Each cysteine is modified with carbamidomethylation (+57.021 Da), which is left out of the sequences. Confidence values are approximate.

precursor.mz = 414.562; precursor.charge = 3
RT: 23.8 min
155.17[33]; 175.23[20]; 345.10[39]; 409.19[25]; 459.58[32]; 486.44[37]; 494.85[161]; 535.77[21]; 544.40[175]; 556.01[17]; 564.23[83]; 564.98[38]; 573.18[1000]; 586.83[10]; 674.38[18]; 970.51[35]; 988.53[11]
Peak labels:
* 155.17 = b2+
* 175.23 = y1+
* 459.58 = y7++
* 494.85 = y8++
* 544.40 = y9++
* 564.23 = y10-H2O++ or y10-NH3++
* 573.18 = y10++
* 674.38 = y5+
* 970.51 = y8-H2O+
* 988.53 = y8+
Sequence: PGVASRKNQER (0.99)
Intensity explained: 89%
Backbone bonds with an ion: 6 of 10
From protein: Aspartate--tRNA ligase, cytoplasmic (DARS1, A0A6J0SJV2)
Protein positions: 2-12
Organism: Pogona vitticeps
Order not shown by the fragments: S5-R6, K7-E10

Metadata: Derived from Pogona vitticeps. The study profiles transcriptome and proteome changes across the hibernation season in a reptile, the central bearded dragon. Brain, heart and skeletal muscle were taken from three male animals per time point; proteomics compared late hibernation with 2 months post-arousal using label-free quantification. Digestion protease: trypsin. What were the spectra measured on? Orbitrap Fusion Lumos. Fragment masses are of low resolution, good to about 0.5 m/z.